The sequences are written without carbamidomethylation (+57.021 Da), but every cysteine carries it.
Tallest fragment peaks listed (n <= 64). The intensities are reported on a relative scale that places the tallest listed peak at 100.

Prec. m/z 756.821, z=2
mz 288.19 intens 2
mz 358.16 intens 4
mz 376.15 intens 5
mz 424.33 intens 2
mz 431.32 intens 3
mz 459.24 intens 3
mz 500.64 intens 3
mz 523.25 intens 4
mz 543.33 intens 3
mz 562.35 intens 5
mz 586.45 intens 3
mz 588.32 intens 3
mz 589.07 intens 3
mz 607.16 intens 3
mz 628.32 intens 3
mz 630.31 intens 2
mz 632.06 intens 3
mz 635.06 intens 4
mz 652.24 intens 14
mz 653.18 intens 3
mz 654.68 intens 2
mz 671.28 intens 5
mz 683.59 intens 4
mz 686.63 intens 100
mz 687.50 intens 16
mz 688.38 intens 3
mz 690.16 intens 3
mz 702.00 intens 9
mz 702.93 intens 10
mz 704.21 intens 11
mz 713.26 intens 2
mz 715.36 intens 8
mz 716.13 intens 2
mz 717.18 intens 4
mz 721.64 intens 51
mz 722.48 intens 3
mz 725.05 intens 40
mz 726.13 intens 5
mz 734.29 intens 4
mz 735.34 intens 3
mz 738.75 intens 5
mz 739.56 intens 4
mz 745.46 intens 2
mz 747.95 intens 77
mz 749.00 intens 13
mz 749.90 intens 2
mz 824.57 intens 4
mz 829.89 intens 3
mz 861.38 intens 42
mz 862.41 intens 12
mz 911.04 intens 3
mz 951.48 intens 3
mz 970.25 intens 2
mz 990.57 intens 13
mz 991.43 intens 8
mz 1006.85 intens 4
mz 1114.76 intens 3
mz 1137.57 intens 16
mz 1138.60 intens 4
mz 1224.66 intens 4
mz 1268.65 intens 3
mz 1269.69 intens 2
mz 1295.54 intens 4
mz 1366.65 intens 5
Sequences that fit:
#1 M(ox)PMFEPSDSQEAK (0.80)
#2 MPM(ox)FEPSDSQEAK (0.20)
Peak assignments (top candidate): 747.95 -> parent-H2O^2, 861.38 -> y8, 1137.57 -> y10, 652.24 -> b5, 990.57 -> y9, 862.41 -> y8 13C, 991.43 -> y9 13C, 1366.65 -> b12, 562.35 -> y5, 376.15 -> b3, 1138.60 -> y10 13C, 1295.54 -> b11, 358.16 -> b3-H2O, 523.25 -> b4, 1268.65 -> y11, 951.48 -> b8, 431.32 -> y8^2, 653.18 -> b5 13C, 1269.69 -> y11 13C

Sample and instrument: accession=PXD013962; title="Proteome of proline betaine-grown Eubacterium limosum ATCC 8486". Taxon: Eubacterium limosum. Sample details: strain: ATCC 8486; material: cells; medium: defined medium with 50 mM proline betaine; treatment: growth substrate proline betaine. The proteins underwent trypsin digestion. The instrument in this experiment was Orbitrap Fusion. Fragment m/z values are accurate only to about 0.5.